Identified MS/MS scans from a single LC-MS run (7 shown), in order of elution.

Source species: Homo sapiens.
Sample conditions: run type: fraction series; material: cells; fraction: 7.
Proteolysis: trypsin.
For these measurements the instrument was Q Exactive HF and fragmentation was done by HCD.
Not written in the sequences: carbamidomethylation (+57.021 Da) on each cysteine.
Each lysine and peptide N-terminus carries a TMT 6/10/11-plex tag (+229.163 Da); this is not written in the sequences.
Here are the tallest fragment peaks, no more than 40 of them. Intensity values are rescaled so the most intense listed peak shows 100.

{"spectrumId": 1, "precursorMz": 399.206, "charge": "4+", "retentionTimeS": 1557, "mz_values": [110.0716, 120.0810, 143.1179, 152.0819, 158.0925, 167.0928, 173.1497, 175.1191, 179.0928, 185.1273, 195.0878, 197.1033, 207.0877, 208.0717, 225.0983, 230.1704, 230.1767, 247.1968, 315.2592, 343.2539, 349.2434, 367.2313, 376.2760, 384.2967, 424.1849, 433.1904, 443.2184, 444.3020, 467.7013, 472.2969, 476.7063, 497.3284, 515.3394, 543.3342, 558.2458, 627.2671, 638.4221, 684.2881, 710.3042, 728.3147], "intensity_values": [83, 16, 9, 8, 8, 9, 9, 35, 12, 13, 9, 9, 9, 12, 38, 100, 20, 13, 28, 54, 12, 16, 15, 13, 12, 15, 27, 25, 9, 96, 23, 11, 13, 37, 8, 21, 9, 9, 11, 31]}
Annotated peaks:
110.0716: H immonium
158.0925: y1-NH3
175.1191: y1
197.1033: int SH-CO
207.0877: int SH-H2O
225.0983: int SH
230.1704: intact tag
315.2592: a1
343.2539: b1
424.1849: y7-H2O^2
433.1904: y7^2
443.2184: y3
444.3020: a2
467.7013: y8-H2O^2
472.2969: b2
476.7063: y8^2
515.3394: a3
543.3342: b3
558.2458: y4
627.2671: y5
710.3042: y6-H2O
728.3147: y6
Potential peptides:
  LEAVSHTS(-18.01)DMHR, 0.90

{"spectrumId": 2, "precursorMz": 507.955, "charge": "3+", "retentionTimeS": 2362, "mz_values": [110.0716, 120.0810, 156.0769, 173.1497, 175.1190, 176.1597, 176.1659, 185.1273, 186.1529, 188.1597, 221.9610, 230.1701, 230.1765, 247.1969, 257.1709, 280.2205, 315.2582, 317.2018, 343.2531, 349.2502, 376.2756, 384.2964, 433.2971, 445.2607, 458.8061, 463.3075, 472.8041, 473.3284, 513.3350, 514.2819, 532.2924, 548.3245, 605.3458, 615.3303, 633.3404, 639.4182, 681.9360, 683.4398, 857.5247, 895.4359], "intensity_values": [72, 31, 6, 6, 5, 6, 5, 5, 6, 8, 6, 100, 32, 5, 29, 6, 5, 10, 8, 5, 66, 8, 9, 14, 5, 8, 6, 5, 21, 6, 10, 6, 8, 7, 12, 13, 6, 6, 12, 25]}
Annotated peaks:
110.0716: H immonium
120.0810: F immonium
230.1701: intact tag
257.1709: y2^2
317.2018: b1
376.2756: y1
445.2607: b2
513.3350: y2
514.2819: b3-H2O
532.2924: b3
605.3458: a4
615.3303: b4-H2O
633.3404: b4
895.4359: b6
Potential peptides:
  SQSTFDIHK selected as M+1, 0.99

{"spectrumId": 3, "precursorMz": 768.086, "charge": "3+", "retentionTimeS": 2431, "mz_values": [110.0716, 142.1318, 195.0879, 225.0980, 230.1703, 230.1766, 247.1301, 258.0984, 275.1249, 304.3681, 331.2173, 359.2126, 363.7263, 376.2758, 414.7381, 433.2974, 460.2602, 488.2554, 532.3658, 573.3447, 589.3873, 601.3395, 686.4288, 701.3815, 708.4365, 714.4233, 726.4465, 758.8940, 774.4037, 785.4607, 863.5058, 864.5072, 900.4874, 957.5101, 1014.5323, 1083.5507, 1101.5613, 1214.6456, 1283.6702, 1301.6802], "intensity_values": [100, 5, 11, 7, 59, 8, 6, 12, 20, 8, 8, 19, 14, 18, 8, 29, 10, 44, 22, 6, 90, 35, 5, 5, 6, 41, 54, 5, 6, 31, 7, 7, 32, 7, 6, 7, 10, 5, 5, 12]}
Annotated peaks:
110.0716: H immonium
195.0879: int HG
225.0980: int SH
230.1703: intact tag
247.1301: int HH-CO
275.1249: int HH
331.2173: a1
359.2126: b1
363.7263: y5^2
376.2758: y1
433.2974: y2
460.2602: a2
488.2554: b2
532.3658: y3
573.3447: a3
589.3873: y4
601.3395: b3
686.4288: a4
701.3815: y12^2
714.4233: b4
726.4465: y5
758.8940: y13^2
785.4607: b5
863.5058: y6
864.5072: y6 M+1
900.4874: b6
957.5101: b7
1014.5323: b8
1083.5507: b9-H2O
1101.5613: b9
1214.6456: b10
1283.6702: b11-H2O
1301.6802: b11
Potential peptides:
  EEILAN(+0.98)GGSLSHHHGVGK selected as M+1, 0.90

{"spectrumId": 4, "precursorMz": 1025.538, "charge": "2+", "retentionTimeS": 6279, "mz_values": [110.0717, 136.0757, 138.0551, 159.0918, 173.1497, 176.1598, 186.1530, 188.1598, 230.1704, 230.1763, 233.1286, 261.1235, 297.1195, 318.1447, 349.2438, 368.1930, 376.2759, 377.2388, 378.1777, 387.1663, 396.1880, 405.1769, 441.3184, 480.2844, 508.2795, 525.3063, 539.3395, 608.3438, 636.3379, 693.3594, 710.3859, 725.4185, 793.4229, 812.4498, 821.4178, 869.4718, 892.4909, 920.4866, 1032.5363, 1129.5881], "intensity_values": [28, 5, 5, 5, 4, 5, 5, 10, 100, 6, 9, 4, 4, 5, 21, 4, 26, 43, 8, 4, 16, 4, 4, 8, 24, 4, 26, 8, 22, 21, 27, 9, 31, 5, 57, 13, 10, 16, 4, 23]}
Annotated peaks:
136.0757: Y immonium
159.0918: W immonium
230.1704: intact tag
233.1286: int PY-CO
261.1235: int PY
318.1447: int PYG
349.2438: a1
376.2759: y1
377.2388: b1
405.1769: int PYGS
480.2844: a2
508.2795: b2
539.3395: y2
608.3438: a3
636.3379: b3
693.3594: b4
725.4185: y3
793.4229: a5
812.4498: y4
821.4178: b5
869.4718: y5
892.4909: a6
920.4866: b6
1032.5363: y6
1129.5881: y7
Potential peptides:
  FMQGQVPYGSWYK selected as M+1, 0.99

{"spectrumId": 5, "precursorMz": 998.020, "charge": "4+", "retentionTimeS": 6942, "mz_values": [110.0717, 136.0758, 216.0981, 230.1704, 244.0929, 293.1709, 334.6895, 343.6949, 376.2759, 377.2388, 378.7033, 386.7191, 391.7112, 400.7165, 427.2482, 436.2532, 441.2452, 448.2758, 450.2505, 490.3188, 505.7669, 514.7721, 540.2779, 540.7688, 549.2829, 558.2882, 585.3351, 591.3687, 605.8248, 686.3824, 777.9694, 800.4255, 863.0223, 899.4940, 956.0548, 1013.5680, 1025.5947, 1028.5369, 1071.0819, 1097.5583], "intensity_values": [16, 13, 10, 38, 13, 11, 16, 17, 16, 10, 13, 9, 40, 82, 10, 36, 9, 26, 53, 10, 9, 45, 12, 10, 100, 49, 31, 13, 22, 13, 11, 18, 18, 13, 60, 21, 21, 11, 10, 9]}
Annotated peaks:
110.0717: H immonium
136.0758: Y immonium
216.0981: int TN
230.1704: intact tag
244.0929: int NE
293.1709: b3^2
334.6895: b4-H2O^2
343.6949: b4^2
376.2759: y1
377.2388: b1
391.7112: b5-H2O^2
400.7165: b5^2
441.2452: b6-H2O^2
448.2758: b2
450.2505: b6^2
490.3188: y2
505.7669: b7-H2O^2
514.7721: b7^2
549.2829: b8-H2O^2
558.2882: b8^2
585.3351: b3
591.3687: y3
605.8248: b9-H2O^2
686.3824: b4
777.9694: y11^2
800.4255: b5
863.0223: y13^2
899.4940: b6
956.0548: y15^2
1013.5680: y16^2
1025.5947: y7
1028.5369: b7
1071.0819: y17^2
1097.5583: b8-H2O
Potential peptides:
  FAHTNVESLVNEYDDN(+0.98)GEGIILFRPSHLTNK, 0.90

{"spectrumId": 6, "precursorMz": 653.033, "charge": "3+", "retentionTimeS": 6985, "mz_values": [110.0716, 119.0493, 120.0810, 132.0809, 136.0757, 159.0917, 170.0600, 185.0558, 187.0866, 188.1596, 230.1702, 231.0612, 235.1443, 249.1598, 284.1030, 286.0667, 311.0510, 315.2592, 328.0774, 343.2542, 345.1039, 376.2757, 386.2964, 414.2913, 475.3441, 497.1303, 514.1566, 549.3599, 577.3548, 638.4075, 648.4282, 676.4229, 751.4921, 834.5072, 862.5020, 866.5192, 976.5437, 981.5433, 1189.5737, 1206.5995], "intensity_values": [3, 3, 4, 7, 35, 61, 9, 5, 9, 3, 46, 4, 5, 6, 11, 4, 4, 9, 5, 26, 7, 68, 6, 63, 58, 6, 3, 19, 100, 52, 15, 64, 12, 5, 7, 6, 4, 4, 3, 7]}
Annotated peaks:
136.0757: Y immonium
159.0917: W immonium
230.1702: intact tag
231.0612: int N(+0.98)D
315.2592: a1
343.2542: b1
345.1039: int NN(+0.98)D
376.2757: y1
386.2964: a2
414.2913: b2
475.3441: y2
549.3599: a3
577.3548: b3
638.4075: y3
648.4282: a4
676.4229: b4
751.4921: y4
834.5072: a5
862.5020: b5
866.5192: y5
976.5437: b6
981.5433: y6
1189.5737: b8-NH3
1206.5995: b8
Potential peptides:
  LAYVWNN(+0.98)DIYVK, 0.98

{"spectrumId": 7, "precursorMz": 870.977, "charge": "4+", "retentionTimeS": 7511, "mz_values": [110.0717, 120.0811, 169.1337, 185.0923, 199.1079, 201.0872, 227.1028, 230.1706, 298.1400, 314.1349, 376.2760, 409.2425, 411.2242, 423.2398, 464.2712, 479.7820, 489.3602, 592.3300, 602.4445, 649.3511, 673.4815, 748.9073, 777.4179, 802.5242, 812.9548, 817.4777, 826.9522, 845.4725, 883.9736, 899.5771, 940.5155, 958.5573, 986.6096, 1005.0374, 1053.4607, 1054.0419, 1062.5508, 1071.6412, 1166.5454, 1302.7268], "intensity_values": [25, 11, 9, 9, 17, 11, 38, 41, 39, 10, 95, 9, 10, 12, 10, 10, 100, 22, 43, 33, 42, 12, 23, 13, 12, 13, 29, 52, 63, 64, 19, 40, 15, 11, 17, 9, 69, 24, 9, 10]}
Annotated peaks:
110.0717: H immonium
120.0811: F immonium
185.0923: int SP
199.1079: int PE-CO
201.0872: int AE
227.1028: int PE
230.1706: intact tag
298.1400: int PEA
314.1349: int ESP
376.2760: y1
411.2242: int PEAI
464.2712: b2
489.3602: y2
592.3300: b3
602.4445: y3
649.3511: b4
673.4815: y4
748.9073: b13^2
777.4179: b14^2
802.5242: y5
817.4777: a6
826.9522: b15^2
845.4725: b6
883.9736: b16^2
899.5771: y6
940.5155: b17^2
958.5573: b7
986.6096: y7
1005.0374: b18^2
1054.0419: b19-NH3^2
1062.5508: b19^2
1071.6412: b8
1302.7268: b11
Potential peptides:
  SFQGPVLIGSSHGGVNIEDVAAESPEAIIK selected as M+1, 0.99